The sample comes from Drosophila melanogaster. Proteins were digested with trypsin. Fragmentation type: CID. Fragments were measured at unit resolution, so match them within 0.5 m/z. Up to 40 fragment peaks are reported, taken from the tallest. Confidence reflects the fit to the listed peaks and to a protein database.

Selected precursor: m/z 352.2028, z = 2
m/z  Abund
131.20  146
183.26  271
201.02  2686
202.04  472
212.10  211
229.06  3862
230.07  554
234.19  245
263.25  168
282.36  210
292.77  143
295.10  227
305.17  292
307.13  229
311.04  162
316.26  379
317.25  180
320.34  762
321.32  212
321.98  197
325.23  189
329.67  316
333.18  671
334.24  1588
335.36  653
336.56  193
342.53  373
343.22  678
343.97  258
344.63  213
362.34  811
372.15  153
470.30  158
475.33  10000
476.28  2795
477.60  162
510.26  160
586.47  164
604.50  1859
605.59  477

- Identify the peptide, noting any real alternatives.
  DLIGASK (98%)

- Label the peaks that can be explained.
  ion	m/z
a2	201.02
b2	229.06
y2	234.19
y3	305.17
p-H2O(2+)	343.22
y4	362.34
y5	475.33
y5+i	476.28

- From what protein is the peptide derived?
  Unc-13, isoform E (unc-13, H9XVP2), residues 208 to 214; it is shared, with other genes numbering 1.

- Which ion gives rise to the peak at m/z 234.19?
  Assignment for m/z 234.19: y2, i.e. the last 2 residues (SK), charge 1+.